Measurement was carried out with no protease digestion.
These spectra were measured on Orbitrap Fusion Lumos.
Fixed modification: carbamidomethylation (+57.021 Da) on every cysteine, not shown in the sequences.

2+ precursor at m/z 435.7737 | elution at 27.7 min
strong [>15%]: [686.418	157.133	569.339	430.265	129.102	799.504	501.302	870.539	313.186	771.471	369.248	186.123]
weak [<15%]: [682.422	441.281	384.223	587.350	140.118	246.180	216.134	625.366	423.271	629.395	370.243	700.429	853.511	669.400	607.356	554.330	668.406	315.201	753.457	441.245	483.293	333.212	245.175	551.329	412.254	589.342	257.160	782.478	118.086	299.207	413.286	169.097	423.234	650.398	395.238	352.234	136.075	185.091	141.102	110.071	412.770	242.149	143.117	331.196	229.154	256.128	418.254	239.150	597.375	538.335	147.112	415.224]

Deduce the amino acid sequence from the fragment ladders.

The precursor ion at m/z 435.7737 carries charge 2+, so its neutral mass is 869.533 Da.

y series read C-terminus first; origin at water plus a proton (19.018):
y1 118.086: +99.068 = V
y2 246.180: +128.094 = K
y3 333.212: +87.032 = S
y4 430.265: +97.053 = P
y5 501.302: +71.037 = A
y6 629.395: +128.093 = K
y7 686.418: +57.023 = G
y8 799.504: +113.086 = L/I
Step from the last y ion to MH+: 71.04 = A

b fragments, read from the N-terminus, starting with one proton (1.007):
b ion 242.149: +241.142 = maybe L/I + Q; order not shown
b ion 370.243: +128.094 = K
b ion 441.281: +71.038 = A
b ion 538.335: +97.054 = P
b ion 625.366: +87.031 = S
b ion 753.457: +128.091 = K
Last b ion to whole peptide (MH+, less water): 99.07 = V

Match: ALGKAPSKV, calculated mass 869.533 Da. The masses do not tell L from I, so that choice is not read from the ladders.

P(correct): 0.99
Labelled peaks: y1 at 118.086 | y2 at 246.180 | y3 at 333.212 | y4 at 430.265 | y5 at 501.302 | y6 at 629.395 | y6^2+ at 315.201 | y7 at 686.418 | y8 at 799.504 | b3 at 242.149 | b4 at 370.243 | b5 at 441.281 | b6 at 538.335 | b7 at 625.366 | b7^2+ at 313.186 | b8 at 753.457 | y2-NH3 at 229.154 | y4-H2O at 412.254 | y5-H2O at 483.293 | y7-H2O at 668.406 | y8-NH3 at 782.478 | b4-H2O at 352.234 | b5-H2O at 423.271 | b7-H2O at 607.356 | a2 at 157.133 | a5 at 413.286 | p at 870.539 | internal AP-CO at 141.102 | internal AP at 169.097 | internal PS at 185.091 | internal GK at 186.123 | internal SK at 216.134 | internal APS at 256.128 | internal GKA at 257.160 | internal LGK at 299.207 | internal KAPS at 384.223